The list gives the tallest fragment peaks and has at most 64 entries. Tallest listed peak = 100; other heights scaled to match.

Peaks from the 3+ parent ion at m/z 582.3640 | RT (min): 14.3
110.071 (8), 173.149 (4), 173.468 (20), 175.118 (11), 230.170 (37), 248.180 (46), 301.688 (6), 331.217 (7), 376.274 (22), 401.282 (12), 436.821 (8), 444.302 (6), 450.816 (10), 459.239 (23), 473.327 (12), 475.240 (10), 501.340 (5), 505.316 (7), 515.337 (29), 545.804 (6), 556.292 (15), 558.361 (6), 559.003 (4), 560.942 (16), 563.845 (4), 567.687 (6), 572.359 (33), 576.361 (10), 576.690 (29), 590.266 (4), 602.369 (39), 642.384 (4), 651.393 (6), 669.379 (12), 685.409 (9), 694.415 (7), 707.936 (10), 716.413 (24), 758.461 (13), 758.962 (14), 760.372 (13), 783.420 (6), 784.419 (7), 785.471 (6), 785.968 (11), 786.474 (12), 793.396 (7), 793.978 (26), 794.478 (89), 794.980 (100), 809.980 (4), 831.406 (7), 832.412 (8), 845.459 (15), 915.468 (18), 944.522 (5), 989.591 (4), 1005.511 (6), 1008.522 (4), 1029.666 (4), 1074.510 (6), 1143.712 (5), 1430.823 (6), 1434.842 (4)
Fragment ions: y1 +K[TMT6plex] at 376.274, y2 +E at 505.316, y3 +P at 602.369, y3 2+ at 301.688, y4 +N at 716.413, y5 +E at 845.459, y6 +V at 944.522, y7 2+ +K[TMT6plex] at 651.393, y8 2+ +L at 707.936, b1 +[TMT6plex]-T at 331.217, b2 +L at 444.302, b3 2+ +K[TMT6plex] at 401.282, b4 2+ +V at 450.816, b5 +E at 1029.666, b5 2+ at 515.337, b6 +N at 1143.712, b6 2+ at 572.359, b8 2+ +PE at 685.409, y7-H2O 2+ at 642.384, b6-NH3 2+ at 563.845, precursor-H2O 3+ at 576.361, precursor-NH3 3+ at 576.690, tag ion at 230.170
Putative peptide: [TMT6plex]-TLK[TMT6plex]VENPEK[TMT6plex] 99%
Modifications: a TMT 6/10/11-plex tag on the N-terminus, a TMT 6/10/11-plex tag on K3 and a TMT 6/10/11-plex tag on K9
Elemental formula: C70[13C]12H140N15[15N]3O22
Error: -0.1 ppm
Matched intensity: 36%
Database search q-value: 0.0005
Taxon: Chaetomium thermophilum
Precursor neutral mass: 1744.070 Da
Residues the ladder does not order: none

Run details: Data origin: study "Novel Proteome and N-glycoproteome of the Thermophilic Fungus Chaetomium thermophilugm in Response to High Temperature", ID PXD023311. Material from Thermochaetoides thermophila was analysed. The proteins underwent trypsin digestion. Fragmentation by HCD; spectra measured on Q Exactive Plus.